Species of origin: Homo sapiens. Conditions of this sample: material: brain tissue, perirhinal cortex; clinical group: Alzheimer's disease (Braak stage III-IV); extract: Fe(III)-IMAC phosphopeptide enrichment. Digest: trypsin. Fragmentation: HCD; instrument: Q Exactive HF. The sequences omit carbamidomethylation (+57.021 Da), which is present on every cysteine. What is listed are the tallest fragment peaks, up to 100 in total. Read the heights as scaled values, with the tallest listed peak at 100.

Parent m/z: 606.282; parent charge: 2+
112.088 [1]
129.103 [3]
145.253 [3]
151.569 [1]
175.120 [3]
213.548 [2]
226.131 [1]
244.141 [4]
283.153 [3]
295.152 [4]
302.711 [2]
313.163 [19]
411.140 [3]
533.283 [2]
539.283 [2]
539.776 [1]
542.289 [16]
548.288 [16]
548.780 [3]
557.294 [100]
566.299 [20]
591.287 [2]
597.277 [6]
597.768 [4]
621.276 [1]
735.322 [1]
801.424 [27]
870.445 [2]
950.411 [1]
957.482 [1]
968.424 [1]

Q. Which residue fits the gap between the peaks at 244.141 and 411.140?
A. The residue mass of serine (S) with phosphorylation is 166.998, which matches the gap of 166.999.

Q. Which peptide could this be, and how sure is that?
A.
1. RSS(+79.97)PINSQSR | secure, 99%

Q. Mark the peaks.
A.
immonium R-17 112.088
y1 175.120
b2-18 226.131
b2 244.141
b3-98 313.163
b3 411.140
p-98(2+) 557.294
y5 591.287
p-18(2+) 597.277
p-17(2+) 597.768
b5 621.276
b6 735.322
y7 801.424
y8-98 870.445
b8 950.411
y9-98 957.482
y8 968.424

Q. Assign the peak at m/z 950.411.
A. For m/z 950.411, the assignment is b8: the first 8 residues (RSSPINSQ), charge 1+.

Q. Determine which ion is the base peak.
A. The peak at m/z 557.294 is assigned to p-98(2+), which represents the whole peptide after loss of phosphoric acid.

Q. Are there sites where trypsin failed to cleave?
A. Yes: after R1 (1 in all).

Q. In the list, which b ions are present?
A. b2, b3, b5, b6 and b8.